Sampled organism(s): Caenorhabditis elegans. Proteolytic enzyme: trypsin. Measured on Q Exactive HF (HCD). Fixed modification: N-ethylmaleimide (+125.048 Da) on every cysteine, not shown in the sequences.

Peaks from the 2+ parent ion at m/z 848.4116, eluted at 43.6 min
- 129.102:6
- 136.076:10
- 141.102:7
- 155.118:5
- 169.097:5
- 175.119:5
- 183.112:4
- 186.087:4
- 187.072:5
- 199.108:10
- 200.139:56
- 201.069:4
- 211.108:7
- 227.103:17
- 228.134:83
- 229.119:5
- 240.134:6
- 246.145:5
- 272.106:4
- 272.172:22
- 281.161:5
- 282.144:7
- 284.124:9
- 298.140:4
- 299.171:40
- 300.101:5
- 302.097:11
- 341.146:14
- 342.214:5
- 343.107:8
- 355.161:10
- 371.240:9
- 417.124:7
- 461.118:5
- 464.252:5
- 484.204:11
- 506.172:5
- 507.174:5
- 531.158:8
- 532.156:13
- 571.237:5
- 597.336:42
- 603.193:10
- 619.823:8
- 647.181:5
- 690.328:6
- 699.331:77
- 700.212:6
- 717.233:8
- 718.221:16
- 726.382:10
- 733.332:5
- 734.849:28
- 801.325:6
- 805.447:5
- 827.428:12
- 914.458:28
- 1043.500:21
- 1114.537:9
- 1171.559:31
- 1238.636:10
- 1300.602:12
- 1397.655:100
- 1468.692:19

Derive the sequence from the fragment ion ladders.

The precursor appears at m/z 848.4116 with charge 2+; its neutral mass is 1694.809 Da.

y series, read from the C-terminus, beginning at water plus a proton (19.018):
y1 175.119: +156.101 = R
y2 272.172: +97.053 = P
y3 371.240: +99.068 = V
y5 597.336: +226.096 = a gap that fits E + P (order open)
y6 726.382: +129.046 = E
y7 827.428: +101.046 = T
y8 914.458: +87.030 = S
y9 1043.500: +129.042 = E
y10 1114.537: +71.037 = A
y11 1171.559: +57.022 = G
y12 1300.602: +129.043 = E
y13 1397.655: +97.053 = P
y14 1468.692: +71.037 = A
Step from the final y ion to the whole peptide (MH+): 227.12 = a gap that fits A + R, or L/I + N, or Q + V (order open)

Reading the b ions from the N-terminus, with a proton (1.007) as the start:
b2 228.134: +227.127 = a gap that fits A + R, or L/I + N, or Q + V (order open)
b3 299.171: +71.037 = A

Partial sequence: {227.127}APEGAESTE{226.096}VPR.

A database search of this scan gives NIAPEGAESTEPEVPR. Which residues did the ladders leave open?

227.127 Da is NI, whose residues add up to 227.127.
226.096 Da is PE, whose residues add up to 226.095.
Calculated mass 1694.811 Da; observed 1694.809 Da.

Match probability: 99%
Labelled peaks: AP-CO internal (141.102) | AP internal (169.097) | y1 (175.119) | EG internal (187.072) | PE-CO internal (199.108) | a2 (200.139) | b2-NH3 (211.108) | PE internal (227.103) | b2 (228.134) | EV internal (229.119) | y2 (272.172) | b3-H2O (281.161) | b3-NH3 (282.144) | PEG internal (284.124) | APE internal (298.140) | b3 (299.171) | APEG internal (355.161) | y3 (371.240) | PEGAE internal (484.204) | PEGAES internal (571.237) | y5 (597.336) | y13-H2O^2 (690.328) | y13^2 (699.331) | y6 (726.382) | y14^2 (734.849) | y7 (827.428) | y8 (914.458) | y9 (1043.500) | y10 (1114.537) | y11 (1171.559) | y12 (1300.602) | y13 (1397.655) | y14 (1468.692)